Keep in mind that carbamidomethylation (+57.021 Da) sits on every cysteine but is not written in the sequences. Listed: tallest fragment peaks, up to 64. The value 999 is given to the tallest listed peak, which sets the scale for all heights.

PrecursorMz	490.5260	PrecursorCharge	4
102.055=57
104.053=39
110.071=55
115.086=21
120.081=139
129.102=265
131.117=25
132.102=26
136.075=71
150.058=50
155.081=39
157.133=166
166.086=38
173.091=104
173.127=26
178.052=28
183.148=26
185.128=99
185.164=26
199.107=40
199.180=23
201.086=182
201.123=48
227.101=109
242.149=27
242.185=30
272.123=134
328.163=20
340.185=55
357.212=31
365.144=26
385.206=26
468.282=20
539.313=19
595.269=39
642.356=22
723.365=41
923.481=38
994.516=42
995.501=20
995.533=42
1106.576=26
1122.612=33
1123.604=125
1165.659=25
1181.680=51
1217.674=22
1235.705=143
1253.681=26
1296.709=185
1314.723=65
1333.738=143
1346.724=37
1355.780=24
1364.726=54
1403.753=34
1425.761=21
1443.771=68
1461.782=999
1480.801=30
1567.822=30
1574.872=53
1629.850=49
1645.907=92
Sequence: IAEAIPELKASIKKGEDF, probability 99%
Mods: none | Bond coverage: 12 of 17 | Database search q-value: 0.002 | From protein: Malate dehydrogenase, mitochondrial (Mdh2, P08249) | Protein's organism: Mus musculus | Residues whose order the peaks leave open: I1-A2, S11-I12, K14-D17
Peak assignments: 102.06 is E immonium | 120.08 is F immonium | 157.13 is a2+ | 166.09 is y1+ | 173.09 is internal-AE-CO | 173.13 is internal-SI-CO | 185.13 is b2+ | 199.11 is internal-PE-CO | 201.09 is internal-AE | 201.12 is internal-SI | 227.10 is internal-PE | 242.19 is internal-LK | 272.12 is internal-AEA | 340.19 is internal-IPE | 357.21 is a4+ | 385.21 is b4+ | 468.28 is internal-PELK | 539.31 is internal-PELKA | 595.27 is y5+ | 723.37 is y6+ | 923.48 is y8+ | 994.52 is y9+ | 1122.61 is y10+ | 1217.67 is y11-H2O+ | 1235.71 is y11+ | 1346.72 is y12-H2O+ | 1364.73 is y12+ | 1443.77 is y13-H2O+ | 1461.78 is y13+ | 1574.87 is y14+ | 1645.91 is y15+

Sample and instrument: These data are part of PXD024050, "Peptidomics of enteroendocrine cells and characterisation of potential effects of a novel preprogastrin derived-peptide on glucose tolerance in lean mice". Sample from Mus musculus. Proteolytic digestion was not part of the sample preparation. Data acquired on Q Exactive.